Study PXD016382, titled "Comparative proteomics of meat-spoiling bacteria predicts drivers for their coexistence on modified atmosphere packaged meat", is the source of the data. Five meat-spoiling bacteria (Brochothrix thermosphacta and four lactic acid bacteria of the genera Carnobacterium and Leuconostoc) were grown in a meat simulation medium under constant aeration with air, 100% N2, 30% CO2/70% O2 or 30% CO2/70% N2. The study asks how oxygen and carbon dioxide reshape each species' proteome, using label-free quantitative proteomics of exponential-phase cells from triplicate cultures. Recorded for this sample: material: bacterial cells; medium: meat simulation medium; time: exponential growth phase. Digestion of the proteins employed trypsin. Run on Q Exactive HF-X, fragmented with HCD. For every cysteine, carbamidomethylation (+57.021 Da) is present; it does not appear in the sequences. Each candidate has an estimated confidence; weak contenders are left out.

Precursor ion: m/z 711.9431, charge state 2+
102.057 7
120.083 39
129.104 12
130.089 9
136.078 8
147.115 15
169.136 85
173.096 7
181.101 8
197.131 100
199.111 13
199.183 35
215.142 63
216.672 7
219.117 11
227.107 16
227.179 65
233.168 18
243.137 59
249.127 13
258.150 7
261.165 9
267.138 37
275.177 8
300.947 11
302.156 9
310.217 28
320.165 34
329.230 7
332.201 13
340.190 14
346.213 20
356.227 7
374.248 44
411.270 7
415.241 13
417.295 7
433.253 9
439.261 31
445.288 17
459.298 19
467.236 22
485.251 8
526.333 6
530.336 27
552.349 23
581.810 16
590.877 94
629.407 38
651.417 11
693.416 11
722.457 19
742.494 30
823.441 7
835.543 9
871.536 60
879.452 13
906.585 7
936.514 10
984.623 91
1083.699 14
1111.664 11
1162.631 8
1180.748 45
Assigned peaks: {"147.115": "y1 +K", "275.177": "y2 +Q", "346.213": "y3 +A", "459.298": "y4 +L", "530.336": "y5 +A", "629.407": "y6 +V", "742.494": "y7 +I", "871.536": "y8 +E", "984.623": "y9 +I", "1083.699": "y10 +V", "1180.748": "y11 +P", "590.877": "y11++", "243.137": "b2 +IE", "340.190": "b3 +P", "439.261": "b4 +V", "552.349": "b5 +I", "129.104": "y1-H2O", "130.089": "y1-NH3", "258.150": "y2-NH3", "215.142": "a2", "169.136": "int PV-CO", "197.131": "int PV", "199.111": "int EP-CO", "227.107": "int EP", "310.217": "int PVI", "651.417": "int PVIEIV", "102.057": "E immonium"}
Likeliest peptide: IEPVIEIVALAQK [99%]
Elemental formula: C66H115N15O19
Explained intensity: 62%
Backbone bonds with an ion: 11 of 12
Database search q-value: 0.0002
Protein's organism: Brochothrix thermosphacta
Order taken from the database: I1-E2